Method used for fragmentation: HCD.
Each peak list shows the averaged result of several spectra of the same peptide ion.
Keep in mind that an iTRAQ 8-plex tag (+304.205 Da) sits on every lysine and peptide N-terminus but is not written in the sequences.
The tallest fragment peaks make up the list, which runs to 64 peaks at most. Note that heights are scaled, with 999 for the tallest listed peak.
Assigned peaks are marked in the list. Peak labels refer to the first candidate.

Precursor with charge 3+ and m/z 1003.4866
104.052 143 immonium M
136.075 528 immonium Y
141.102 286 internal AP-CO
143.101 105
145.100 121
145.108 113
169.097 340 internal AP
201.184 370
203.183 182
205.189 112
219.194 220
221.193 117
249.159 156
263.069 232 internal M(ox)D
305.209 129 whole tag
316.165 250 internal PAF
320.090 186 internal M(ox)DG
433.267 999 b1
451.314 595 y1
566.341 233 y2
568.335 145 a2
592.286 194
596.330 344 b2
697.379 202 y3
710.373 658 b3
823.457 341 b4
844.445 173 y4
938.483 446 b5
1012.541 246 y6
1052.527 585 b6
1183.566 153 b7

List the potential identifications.
QYNLDNMM(ox)DGFYIAPAFMDK
ID confidence: 98%

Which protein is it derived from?
Ribulose bisphosphate carboxylase/oxygenase activase, chloroplastic (RCA, P10896), residues 121 to 140.

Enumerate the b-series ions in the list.
b1, b2, b3, b4, b5, b6 and b7.